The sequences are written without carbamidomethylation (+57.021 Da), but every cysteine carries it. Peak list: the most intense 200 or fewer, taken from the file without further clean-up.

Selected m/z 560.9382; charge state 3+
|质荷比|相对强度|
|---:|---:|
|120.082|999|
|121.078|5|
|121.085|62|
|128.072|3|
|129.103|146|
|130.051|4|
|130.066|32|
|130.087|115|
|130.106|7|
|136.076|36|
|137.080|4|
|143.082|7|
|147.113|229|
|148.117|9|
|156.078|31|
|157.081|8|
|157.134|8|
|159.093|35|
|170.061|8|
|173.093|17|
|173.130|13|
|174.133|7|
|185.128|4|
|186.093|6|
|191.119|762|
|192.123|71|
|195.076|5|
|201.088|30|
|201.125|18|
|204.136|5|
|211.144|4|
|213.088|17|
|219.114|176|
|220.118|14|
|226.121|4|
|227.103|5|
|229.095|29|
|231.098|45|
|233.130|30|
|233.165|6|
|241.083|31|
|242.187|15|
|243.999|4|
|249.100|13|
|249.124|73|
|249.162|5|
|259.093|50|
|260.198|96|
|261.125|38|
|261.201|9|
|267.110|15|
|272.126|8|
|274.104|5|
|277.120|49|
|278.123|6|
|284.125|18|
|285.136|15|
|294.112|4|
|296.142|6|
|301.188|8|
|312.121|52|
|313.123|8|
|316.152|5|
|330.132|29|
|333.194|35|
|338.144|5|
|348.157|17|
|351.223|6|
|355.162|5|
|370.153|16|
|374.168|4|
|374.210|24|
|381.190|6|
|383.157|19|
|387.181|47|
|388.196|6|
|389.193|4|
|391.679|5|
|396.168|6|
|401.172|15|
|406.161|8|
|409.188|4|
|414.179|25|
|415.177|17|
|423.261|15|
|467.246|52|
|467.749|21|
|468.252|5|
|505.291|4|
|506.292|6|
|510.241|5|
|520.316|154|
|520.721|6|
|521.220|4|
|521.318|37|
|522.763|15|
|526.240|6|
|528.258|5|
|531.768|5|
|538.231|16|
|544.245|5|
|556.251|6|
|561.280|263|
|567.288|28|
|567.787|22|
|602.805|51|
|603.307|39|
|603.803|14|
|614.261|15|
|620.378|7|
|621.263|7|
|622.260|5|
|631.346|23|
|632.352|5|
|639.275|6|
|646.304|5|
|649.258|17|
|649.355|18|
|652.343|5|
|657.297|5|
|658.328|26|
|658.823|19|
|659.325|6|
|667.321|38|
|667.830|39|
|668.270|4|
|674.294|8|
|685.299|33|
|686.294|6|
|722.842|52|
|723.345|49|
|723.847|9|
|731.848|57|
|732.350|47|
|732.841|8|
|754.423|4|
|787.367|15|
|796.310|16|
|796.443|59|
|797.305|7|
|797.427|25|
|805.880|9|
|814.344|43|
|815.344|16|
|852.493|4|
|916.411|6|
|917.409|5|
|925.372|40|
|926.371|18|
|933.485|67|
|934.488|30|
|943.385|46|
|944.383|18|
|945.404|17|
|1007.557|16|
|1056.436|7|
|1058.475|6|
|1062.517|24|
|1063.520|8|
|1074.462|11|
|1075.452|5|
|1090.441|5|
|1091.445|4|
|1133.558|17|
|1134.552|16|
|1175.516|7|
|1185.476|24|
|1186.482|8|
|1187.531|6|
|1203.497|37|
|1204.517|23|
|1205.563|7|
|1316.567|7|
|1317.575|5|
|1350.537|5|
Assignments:
147.113 → y1
260.198 → y2
423.261 → y3
520.316 → y4
649.355 → y5
933.485 → y7
467.246 → y7^2
1062.517 → y8
531.768 → y8^2
1133.558 → y9
567.288 → y9^2
602.805 → y10^2
667.321 → y11^2
731.848 → y12^2
219.114 → b2
348.157 → b3
129.103 → y1-H2O
130.087 → y1-NH3
242.187 → y2-H2O
522.763 → y8-H2O^2
658.328 → y11-H2O^2
722.842 → y12-H2O^2
621.263 → b11-NH3^2
191.119 → a2
143.082 → int. AA
173.093 → int. EA-CO
201.088 → int. EA
227.103 → int. Q(deam)P
231.098 → int. EE-CO
233.130 → int. PY-CO
241.083 → int. EE-H2O
249.100 → int. EH-H2O
249.124 → int. FE-CO
259.093 → int. EE
261.125 → int. PY
267.110 → int. EH
272.126 → int. EAA
277.120 → int. FE
285.136 → int. HF
312.121 → int. EEA-H2O
330.132 → int. EEA
338.144 → int. AEH
374.210 → int. PYI
396.168 → int. EHF-H2O
406.161 → int. FEE
414.179 → int. EHF
120.082 → imm(F)
136.076 → imm(Y)
121.085 → imm(F)+i
137.080 → imm(Y)+i
148.117 → y1+i
192.123 → a2+i
220.118 → b2+i
261.201 → y2+i
278.123 → int. FE+i
313.123 → int. EEA-H2O+i
467.749 → y7^2+i
468.252 → y7^2+2i
521.318 → y4+i
567.787 → y9^2+i
603.307 → y10^2+i
603.803 → y10^2+2i
723.345 → y12-H2O^2+i
723.847 → y12-H2O^2+2i
732.350 → y12^2+i
934.488 → y7+i
1063.520 → y8+i
1134.552 → y9+i
Proposed peptide: AFEEAAEHFQ(deam)PYIK
Probability correct: 0.99
Modified residues: deamidation on Q10
Formula: C79H109N17O24
Theoretical neutral mass: 1679.7831 Da
Mass error: +5.7 ppm
Matched intensity: 73%
Bonds covered: 11 of 13
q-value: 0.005
Source protein: Calsequestrin (CASQ2, Q3MHM1)
Residues: 207-220
Taxon: Bos taurus

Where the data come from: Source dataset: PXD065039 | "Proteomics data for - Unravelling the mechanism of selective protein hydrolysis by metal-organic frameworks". The sample under study is from Bos taurus. Sample conditions: material: purified myoglobin; treatment: UiO-66 hydrolysis. The protein sample was treated with trypsin for digestion. The data come from Q Exactive HF.